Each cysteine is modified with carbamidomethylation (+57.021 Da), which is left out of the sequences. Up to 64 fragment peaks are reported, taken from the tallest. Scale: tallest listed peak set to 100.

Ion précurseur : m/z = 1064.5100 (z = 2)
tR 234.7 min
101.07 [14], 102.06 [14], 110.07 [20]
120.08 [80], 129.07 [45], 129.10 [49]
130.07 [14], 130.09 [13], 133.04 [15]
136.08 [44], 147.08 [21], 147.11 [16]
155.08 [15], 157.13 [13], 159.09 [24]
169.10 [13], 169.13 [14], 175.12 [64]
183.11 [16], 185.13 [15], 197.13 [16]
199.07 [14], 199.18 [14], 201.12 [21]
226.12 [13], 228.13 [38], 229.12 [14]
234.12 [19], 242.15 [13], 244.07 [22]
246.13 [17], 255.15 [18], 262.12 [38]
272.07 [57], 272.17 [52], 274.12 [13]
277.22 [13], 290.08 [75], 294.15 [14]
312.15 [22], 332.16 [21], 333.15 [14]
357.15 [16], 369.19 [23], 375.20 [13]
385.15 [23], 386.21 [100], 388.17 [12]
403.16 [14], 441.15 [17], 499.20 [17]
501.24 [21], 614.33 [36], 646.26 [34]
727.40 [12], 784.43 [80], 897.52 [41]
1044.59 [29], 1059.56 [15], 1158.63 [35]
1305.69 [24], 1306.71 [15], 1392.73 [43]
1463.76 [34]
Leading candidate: ECINFASFNFLGLLDNPR isolated at M+1
Certainty: 65%
Could also be: ECIN(+0.98)FASFNFLGLLDNPR, 25%
Organism: Homo sapiens
Assignments for the first candidate: y1 (175.12), y2 (272.17), y3 (386.21), y4 (501.24), y5 (614.33), y6 (727.40), y7 (784.43), y8 (897.52), y9 (1044.59), y10 (1158.63), y11 (1305.69), y12 (1392.73), y13 (1463.76), b2 (290.08), b3 (403.16), y2-NH3 (255.15), y3-NH3 (369.19), b2-H2O (272.07), b3-H2O (385.15), b4-H2O (499.20), b5-H2O (646.26), a1 (102.06), int(LD-CO) (201.12), int(IN) (228.13), int(LD) (229.12), int(NF-CO) (234.12), int(CI-CO) (246.13), int(NF) (262.12), int(CI) (274.12), int(NFA) (333.15), int(INF) (375.20), int(CIN) (388.17), immonium F (120.08), immonium C(cam) (133.04)

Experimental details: Taxon: Homo sapiens. Experimental condition: material: peripheral blood mononuclear cells; treatment: inflammatory stimulation plus dexamethasone; extract: cytoplasmic proteins. The proteins were cleaved with trypsin. The spectra were recorded with HCD fragmentation.